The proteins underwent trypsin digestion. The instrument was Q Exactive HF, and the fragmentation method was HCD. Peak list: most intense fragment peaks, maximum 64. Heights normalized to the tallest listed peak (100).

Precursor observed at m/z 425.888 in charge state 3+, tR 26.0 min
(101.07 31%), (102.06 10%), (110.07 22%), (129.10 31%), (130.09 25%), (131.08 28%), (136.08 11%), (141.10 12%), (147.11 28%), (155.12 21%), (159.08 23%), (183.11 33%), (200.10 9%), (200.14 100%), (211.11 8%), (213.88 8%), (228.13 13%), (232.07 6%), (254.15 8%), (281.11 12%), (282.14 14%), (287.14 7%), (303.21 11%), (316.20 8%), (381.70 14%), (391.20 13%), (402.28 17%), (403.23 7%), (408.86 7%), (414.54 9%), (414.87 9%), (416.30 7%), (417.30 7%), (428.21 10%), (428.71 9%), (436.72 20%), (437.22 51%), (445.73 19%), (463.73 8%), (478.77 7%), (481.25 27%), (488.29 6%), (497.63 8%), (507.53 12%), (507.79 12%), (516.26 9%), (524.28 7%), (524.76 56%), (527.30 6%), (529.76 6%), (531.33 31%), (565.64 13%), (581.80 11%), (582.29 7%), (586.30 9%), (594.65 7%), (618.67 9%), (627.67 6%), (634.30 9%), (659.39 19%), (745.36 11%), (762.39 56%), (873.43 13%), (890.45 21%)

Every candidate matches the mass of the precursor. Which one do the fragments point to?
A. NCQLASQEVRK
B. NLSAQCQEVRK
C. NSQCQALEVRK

B, that is, NLSAQCQEVRK.

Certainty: 0.99
Ion assignments: 101.07 [imm(Q)] | 102.06 [imm(E)] | 129.10 [y1-H2O] | 130.09 [y1-NH3] | 131.08 [int SA-CO] | 147.11 [y1] | 159.08 [int SA] | 200.10 [int AQ] | 200.14 [a2] | 211.11 [b2-NH3] | 228.13 [b2] | 232.07 [int QC] | 287.14 [int SAQ] | 303.21 [y2] | 381.70 [y6(2+)] | 402.28 [y3] | 436.72 [y7-H2O(2+)] | 437.22 [y7-NH3(2+)] | 445.73 [y7(2+)] | 481.25 [y8(2+)] | 524.76 [y9(2+)] | 531.33 [y4] | 659.39 [y5] | 745.36 [y6-NH3] | 762.39 [y6] | 873.43 [y7-NH3] | 890.45 [y7]